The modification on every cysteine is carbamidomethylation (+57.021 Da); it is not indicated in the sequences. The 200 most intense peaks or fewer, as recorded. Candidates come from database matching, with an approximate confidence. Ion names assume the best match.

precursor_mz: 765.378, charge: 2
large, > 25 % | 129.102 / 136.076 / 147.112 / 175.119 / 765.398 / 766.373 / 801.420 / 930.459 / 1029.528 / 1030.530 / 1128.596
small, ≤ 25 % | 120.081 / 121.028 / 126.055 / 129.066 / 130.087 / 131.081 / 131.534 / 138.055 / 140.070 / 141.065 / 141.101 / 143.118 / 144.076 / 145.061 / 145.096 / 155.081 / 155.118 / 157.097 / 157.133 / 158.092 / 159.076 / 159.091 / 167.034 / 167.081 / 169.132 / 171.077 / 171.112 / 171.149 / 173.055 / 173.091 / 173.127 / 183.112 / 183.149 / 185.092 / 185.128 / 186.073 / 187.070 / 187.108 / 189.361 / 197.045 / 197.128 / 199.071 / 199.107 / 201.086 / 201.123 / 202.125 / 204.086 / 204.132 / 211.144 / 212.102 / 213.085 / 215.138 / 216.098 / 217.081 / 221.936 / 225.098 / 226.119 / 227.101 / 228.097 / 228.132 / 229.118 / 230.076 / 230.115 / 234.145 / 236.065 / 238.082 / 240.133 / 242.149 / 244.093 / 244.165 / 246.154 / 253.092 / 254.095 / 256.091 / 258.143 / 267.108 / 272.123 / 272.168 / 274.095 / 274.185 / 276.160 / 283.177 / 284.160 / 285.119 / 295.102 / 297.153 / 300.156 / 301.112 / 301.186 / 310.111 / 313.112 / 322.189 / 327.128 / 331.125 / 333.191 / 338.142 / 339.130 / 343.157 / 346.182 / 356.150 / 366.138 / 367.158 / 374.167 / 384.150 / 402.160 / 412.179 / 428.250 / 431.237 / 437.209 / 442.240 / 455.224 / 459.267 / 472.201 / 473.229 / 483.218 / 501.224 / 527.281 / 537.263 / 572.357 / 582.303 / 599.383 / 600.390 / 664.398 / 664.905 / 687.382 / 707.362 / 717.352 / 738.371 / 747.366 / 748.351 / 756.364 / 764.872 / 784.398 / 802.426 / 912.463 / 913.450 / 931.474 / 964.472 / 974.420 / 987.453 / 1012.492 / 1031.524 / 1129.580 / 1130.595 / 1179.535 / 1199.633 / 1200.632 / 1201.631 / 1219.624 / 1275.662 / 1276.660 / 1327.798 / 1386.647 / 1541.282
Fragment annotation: 175.12 y1, 346.18 y3, 459.27 y4, 687.38 y6, 801.42 y7, 930.46 y8, 1029.53 y9, 1128.60 y10, 1199.63 y11, 173.06 b2, 230.08 b3, 331.13 b4, 402.16 b5, 501.22 b6, 158.09 y1-NH3, 442.24 y4-NH3, 784.40 y7-NH3, 313.11 b4-H2O, 384.15 b5-H2O, 483.22 b6-H2O, 145.06 a2, 374.17 a5, 131.08 internal GT-CO, 141.07 internal GT-H2O, 143.12 internal AV-CO, 145.10 internal TA-CO, 155.08 internal TA-H2O, 159.08 internal GT, 171.11 internal AV, 173.09 internal TA, 201.12 internal VE-CO, 216.10 internal EN-CO, 229.12 internal VE, 244.09 internal EN, 343.16 internal VEN, 472.20 internal ENDI, 202.13 internal VE-CO+i, 802.43 y7+i, 1030.53 y9+i, 1200.63 y11+i, 1201.63 y11+2i
Proposed peptides: {"GDGTAVVENDIIGNR": 0.99}
Modifications: none
Formula: C62H104N20O25
Share of listed intensity explained: 44%
Bonds covered: 11 of 14
From protein: F-box only protein 10 (Fbxo10, Q7TQF2)
Taxon: Mus musculus
Residues whose order the peaks leave open: G1-D2, D10-I11, G13-N14

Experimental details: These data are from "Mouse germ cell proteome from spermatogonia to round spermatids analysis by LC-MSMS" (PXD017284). The sample comes from Mus musculus. Recorded for this sample: material: male germ cells; fraction: fraction 1. Peptides were generated by digestion with trypsin. Instrument = Q Exactive HF; fragmentation = HCD.